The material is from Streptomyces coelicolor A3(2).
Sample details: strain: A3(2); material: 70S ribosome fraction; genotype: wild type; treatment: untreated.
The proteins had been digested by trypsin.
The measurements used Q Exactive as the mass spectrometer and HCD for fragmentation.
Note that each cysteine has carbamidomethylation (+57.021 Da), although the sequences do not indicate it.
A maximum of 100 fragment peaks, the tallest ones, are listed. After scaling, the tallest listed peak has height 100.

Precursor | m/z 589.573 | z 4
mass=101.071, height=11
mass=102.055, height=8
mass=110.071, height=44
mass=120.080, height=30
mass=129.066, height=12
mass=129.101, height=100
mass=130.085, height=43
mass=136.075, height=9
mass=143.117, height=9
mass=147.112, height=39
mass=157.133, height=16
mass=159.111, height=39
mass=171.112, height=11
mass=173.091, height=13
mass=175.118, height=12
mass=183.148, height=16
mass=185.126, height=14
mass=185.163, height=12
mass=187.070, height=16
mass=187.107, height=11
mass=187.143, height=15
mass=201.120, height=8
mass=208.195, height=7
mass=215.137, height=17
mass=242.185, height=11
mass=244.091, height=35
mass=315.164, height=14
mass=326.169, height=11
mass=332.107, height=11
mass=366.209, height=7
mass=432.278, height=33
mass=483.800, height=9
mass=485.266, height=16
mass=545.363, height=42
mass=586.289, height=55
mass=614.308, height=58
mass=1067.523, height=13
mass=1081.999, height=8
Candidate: KLGADEPLDAGVLTTDDVIATIK
Match confidence: good, 90%
Could also be: none close
Elemental formula: C103H175N25O37
Monoisotopic mass: 2354.2581 Da
Matched intensity: 50%
Backbone bonds with an ion: 7 of 22
Protein: DNA-directed RNA polymerase subunit beta (rpoB, Q9L0L0)
Residues: 307-329
Taxon: Streptomyces coelicolor
Precursor neutral mass: 2354.263 Da
Annotated peaks: 147.112 y1, 432.278 y4, 545.363 y5, 242.185 b2, 485.266 b5, 614.308 b6, 1067.523 b11, 129.101 y1-H2O, 130.085 y1-NH3, 244.091 GAD internal, 326.169 PLD internal, 332.107 TDD internal, 102.055 immonium E